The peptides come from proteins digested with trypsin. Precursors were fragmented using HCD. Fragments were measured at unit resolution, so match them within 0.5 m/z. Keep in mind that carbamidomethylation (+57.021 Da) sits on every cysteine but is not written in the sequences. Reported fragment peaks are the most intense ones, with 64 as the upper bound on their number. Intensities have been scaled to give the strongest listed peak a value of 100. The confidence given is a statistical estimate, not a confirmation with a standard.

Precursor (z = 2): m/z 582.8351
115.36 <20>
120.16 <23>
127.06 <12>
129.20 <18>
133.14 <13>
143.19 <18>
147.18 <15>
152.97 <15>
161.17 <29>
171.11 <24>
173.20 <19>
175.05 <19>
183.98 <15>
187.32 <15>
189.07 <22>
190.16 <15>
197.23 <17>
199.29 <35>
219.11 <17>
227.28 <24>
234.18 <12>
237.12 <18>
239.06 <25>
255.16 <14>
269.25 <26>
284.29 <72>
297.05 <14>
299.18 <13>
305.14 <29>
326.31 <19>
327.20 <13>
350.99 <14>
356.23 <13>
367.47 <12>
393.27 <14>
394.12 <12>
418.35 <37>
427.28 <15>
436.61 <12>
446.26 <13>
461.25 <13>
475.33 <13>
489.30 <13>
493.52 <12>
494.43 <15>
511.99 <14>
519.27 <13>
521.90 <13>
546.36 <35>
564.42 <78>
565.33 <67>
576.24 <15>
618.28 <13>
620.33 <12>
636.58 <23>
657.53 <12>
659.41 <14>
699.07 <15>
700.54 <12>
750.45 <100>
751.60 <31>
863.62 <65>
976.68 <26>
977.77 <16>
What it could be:
1) STLLNAFLGTK | 0.99
Mass error: +0.5 ppm
Bond coverage: 7 of 10
Source protein: GTPase Era (era, Q9RWM0)
Measured neutral mass: 1163.656 Da
What each peak is:
115.36 <20> n/a
120.16 <23> imm(F)
127.06 <12> n/a
129.20 <18> y1-H2O
133.14 <13> n/a
143.19 <18> n/a
147.18 <15> y1
152.97 <15> n/a
161.17 <29> a2
171.11 <24> b2-H2O
173.20 <19> n/a
175.05 <19> n/a
183.98 <15> n/a
187.32 <15> n/a
189.07 <22> b2
190.16 <15> n/a
197.23 <17> n/a
199.29 <35> n/a
219.11 <17> n/a
227.28 <24> n/a
234.18 <12> n/a
237.12 <18> n/a
239.06 <25> n/a
255.16 <14> n/a
269.25 <26> n/a
284.29 <72> b3-H2O
297.05 <14> n/a
299.18 <13> n/a
305.14 <29> y3
326.31 <19> n/a
327.20 <13> n/a
350.99 <14> n/a
356.23 <13> n/a
367.47 <12> n/a
393.27 <14> n/a
394.12 <12> n/a
418.35 <37> y4
427.28 <15> n/a
436.61 <12> n/a
446.26 <13> n/a
461.25 <13> n/a
475.33 <13> n/a
489.30 <13> n/a
493.52 <12> n/a
494.43 <15> n/a
511.99 <14> n/a
519.27 <13> n/a
521.90 <13> n/a
546.36 <35> n/a
564.42 <78> n/a
565.33 <67> n/a
576.24 <15> n/a
618.28 <13> n/a
620.33 <12> n/a
636.58 <23> y6
657.53 <12> n/a
659.41 <14> n/a
699.07 <15> n/a
700.54 <12> n/a
750.45 <100> y7
751.60 <31> y7 M+1
863.62 <65> y8
976.68 <26> y9
977.77 <16> y9 M+1